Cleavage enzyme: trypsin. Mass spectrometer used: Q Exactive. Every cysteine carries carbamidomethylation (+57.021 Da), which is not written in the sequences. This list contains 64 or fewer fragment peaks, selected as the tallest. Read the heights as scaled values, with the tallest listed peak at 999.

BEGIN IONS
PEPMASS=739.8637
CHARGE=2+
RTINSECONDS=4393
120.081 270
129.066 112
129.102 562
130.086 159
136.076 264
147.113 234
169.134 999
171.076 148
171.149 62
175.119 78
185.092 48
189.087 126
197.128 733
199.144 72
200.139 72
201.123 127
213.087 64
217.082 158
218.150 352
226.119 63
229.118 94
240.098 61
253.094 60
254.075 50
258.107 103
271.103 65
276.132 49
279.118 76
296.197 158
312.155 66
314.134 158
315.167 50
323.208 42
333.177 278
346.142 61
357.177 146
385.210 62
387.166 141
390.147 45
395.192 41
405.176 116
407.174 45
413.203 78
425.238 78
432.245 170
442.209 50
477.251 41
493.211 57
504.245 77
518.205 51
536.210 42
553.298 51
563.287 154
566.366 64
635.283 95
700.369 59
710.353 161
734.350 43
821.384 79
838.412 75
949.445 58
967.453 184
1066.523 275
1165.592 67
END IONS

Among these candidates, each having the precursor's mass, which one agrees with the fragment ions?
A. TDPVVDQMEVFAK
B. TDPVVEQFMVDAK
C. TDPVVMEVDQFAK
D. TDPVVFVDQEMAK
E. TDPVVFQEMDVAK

Candidate B. Matching the b and y ions to the spectrum gives 8 for A, 13 for B, 8 for C, 8 for D and 10 for E.

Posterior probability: 99%
Assignments: 120.081 is imm(F), 129.102 is y1-H2O, 130.086 is y1-NH3, 147.113 is y1, 189.087 is a2, 200.139 is y2-H2O, 201.123 is y2-NH3, 217.082 is b2, 218.150 is y2, 296.197 is internal-PVV, 312.155 is internal-DPV, 314.134 is b3, 315.167 is y3-H2O, 333.177 is y3, 346.142 is internal-MVD, 357.177 is internal-VEQ, 385.210 is a4, 387.166 is internal-EQF-H2O, 395.192 is b4-H2O, 405.176 is internal-EQF, 407.174 is internal-QFM, 413.203 is b4, 425.238 is internal-PVVE, 432.245 is y4, 493.211 is internal-FMVD, 504.245 is internal-VEQF, 553.298 is internal-PVVEQ, 563.287 is y5, 700.369 is internal-PVVEQF, 710.353 is y6, 821.384 is y7-NH3, 838.412 is y7, 949.445 is y8-H2O, 967.453 is y8, 1066.523 is y9, 1165.592 is y10